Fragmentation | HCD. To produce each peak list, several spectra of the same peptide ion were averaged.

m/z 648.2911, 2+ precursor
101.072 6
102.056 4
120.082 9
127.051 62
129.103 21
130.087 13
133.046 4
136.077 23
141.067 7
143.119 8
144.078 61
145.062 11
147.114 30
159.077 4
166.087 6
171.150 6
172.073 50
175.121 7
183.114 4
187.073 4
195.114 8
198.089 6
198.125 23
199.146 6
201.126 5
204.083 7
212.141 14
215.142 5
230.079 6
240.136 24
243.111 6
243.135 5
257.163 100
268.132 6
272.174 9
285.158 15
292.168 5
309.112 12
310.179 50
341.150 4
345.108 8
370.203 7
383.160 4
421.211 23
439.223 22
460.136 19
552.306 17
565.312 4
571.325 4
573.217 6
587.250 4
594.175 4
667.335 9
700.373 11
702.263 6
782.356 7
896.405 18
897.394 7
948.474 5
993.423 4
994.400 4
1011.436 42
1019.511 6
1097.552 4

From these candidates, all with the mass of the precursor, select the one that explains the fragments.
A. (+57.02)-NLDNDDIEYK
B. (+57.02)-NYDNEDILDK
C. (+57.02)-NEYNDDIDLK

A. The b and y ions that match come to 10 for A, 2 for B and 2 for C.

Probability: 99%
Annotation: 102.056 = E immonium, 129.103 = y1-18, 130.087 = y1-17, 136.077 = Y immonium, 144.078 = a1, 147.114 = y1, 172.073 = b1, 215.142 = int(IE-28), 230.079 = int(DN), 243.135 = int(IE), 257.163 = a2, 268.132 = b2-17, 285.158 = b2, 292.168 = y2-18, 310.179 = y2, 345.108 = int(DND), 383.160 = b3-17, 421.211 = y3-18, 439.223 = y3, 460.136 = int(DNDD), 552.306 = y4, 667.335 = y5, 782.356 = y6, 896.405 = y7, 897.394 = y7 iso1, 993.423 = y8-18, 994.400 = y8-17, 1011.436 = y8